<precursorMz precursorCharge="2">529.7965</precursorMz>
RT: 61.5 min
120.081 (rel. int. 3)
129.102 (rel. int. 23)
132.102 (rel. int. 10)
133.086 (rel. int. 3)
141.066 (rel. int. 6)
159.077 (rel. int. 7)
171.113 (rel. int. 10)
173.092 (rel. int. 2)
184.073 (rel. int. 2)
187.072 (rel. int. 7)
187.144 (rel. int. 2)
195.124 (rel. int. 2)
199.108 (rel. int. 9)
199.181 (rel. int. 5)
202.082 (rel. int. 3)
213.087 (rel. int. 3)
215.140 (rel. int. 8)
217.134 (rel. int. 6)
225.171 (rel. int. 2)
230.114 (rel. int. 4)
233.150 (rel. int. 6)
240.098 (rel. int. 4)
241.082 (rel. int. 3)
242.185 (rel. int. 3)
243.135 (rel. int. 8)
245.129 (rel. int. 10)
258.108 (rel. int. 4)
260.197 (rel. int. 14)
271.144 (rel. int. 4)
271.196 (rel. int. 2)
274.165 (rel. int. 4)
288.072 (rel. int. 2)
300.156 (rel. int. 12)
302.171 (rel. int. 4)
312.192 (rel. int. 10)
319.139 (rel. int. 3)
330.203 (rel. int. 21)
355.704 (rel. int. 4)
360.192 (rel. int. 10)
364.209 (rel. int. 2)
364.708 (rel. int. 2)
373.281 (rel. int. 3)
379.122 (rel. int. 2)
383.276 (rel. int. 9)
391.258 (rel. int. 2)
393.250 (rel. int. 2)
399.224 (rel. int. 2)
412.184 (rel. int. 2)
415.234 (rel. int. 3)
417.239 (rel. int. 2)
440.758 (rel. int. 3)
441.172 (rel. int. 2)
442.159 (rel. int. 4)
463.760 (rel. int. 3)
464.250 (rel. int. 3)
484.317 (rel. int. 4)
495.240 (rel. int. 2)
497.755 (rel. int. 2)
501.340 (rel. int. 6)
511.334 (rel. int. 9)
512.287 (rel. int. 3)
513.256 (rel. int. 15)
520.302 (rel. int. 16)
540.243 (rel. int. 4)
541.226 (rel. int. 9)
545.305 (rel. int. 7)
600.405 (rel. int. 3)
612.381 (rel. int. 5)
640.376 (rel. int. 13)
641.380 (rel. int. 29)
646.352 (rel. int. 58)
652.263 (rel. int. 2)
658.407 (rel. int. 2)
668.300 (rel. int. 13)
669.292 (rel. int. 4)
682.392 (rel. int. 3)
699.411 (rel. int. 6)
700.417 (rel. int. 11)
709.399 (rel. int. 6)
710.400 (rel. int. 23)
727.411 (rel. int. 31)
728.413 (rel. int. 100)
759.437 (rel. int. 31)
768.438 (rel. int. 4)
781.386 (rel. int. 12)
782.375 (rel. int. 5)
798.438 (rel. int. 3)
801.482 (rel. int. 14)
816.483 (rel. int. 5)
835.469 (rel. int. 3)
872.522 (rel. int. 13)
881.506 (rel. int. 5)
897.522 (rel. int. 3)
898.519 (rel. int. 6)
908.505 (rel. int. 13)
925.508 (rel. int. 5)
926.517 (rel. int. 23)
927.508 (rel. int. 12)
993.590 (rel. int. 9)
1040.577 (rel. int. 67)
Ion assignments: y1 +L (132.10), y4 +QRE (545.31), y5 +T (646.35), y6 +I (759.44), y7 +L (872.52), b2 +GE (187.07), b3 +L (300.16), b8++ (464.25), y2-H2O (243.14), a2 (159.08)
Best match: GELITQREL
Posterior probability: 95%
Other possibilities: n/a
Theoretical neutral mass: 1057.5768 Da
Mass error: +1.6 ppm
Bond coverage: 5 of 8
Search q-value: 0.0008
Measured neutral mass: 1057.578 Da
Further peaks fit a co-eluting peptide: RLIQESPTL (2+), giving y2 (233.15), y3 (330.20), b3 (383.28), b4 (511.33), b5 (640.38), b6 (727.41), b8 (925.51)

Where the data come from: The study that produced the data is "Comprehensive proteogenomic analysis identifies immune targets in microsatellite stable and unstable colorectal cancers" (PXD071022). This sample is of Homo sapiens origin. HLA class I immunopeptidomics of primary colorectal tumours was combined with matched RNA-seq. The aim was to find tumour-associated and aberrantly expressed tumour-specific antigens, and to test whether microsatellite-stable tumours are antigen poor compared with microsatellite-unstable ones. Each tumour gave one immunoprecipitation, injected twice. Recorded for this sample: material: primary tumor tissue (colon); clinical group: colorectal adenocarcinoma; extract: HLA class I peptides (W6/32 immunoprecipitation). Data were acquired on peptides that had not been treated with a protease. The measurements were made on Orbitrap Ascend.